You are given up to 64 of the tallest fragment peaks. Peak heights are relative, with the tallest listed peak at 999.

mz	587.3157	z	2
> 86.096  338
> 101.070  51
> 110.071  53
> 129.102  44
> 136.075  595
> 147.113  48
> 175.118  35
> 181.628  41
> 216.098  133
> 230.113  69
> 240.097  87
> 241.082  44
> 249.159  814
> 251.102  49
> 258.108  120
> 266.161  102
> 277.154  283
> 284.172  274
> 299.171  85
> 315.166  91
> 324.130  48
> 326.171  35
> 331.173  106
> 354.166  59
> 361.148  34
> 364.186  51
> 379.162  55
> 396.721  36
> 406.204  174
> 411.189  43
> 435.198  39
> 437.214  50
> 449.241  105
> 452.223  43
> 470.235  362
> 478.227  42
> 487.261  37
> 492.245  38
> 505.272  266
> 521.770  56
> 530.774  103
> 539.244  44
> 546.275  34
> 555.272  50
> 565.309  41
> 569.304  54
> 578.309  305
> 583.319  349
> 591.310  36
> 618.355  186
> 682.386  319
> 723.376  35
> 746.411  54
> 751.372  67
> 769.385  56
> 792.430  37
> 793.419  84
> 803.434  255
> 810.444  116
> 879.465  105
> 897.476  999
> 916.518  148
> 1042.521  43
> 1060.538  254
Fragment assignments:
- imm. L/I, 86.096
- imm. Q, 101.070
- imm. H, 110.071
- y1-H2O, 129.102
- imm. Y, 136.075
- y1, 147.113
- internal-SQ, 216.098
- a2, 249.159
- internal-YS, 251.102
- y2-H2O, 266.161
- b2, 277.154
- y2, 284.172
- internal-SQV, 315.166
- internal-GEH, 324.130
- internal-YSQ-H2O, 361.148
- b3, 364.186
- internal-YSQ, 379.162
- y7-H2O++, 396.721
- internal-IGEH, 437.214
- y8++, 449.241
- y4-H2O, 452.223
- y4, 470.235
- internal-YSQV, 478.227
- b4, 492.245
- y9-H2O++, 521.770
- y9++, 530.774
- y5-H2O, 565.309
- precursor-H2O++, 578.309
- y5, 583.319
- b5, 591.310
- y6, 682.386
- y7-H2O, 792.430
- y7-NH3, 793.419
- y7, 810.444
- y8-H2O, 879.465
- y8, 897.476
- y9-H2O, 1042.521
- y9, 1060.538
Likeliest peptide: IYSQVIGEHK
Probability: 0.99
Modifications: none
Chemical formula: C53H84N14O16
Calculated monoisotopic mass: 1172.6190 Da
Matched intensity: 75%
Precursor neutral mass: 1172.617 Da

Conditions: The specimen is from Arabidopsis thaliana. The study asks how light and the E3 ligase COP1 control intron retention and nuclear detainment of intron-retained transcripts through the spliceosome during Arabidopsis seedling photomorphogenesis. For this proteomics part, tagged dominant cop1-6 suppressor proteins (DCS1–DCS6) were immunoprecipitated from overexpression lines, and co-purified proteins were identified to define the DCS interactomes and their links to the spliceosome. Sample conditions: genotype: DCS3 overexpression (HA tag); treatment: immunoprecipitation bait DCS3 (HA tag). The proteins were cleaved with trypsin. Precursors were fragmented using HCD; instrument: Orbitrap Fusion.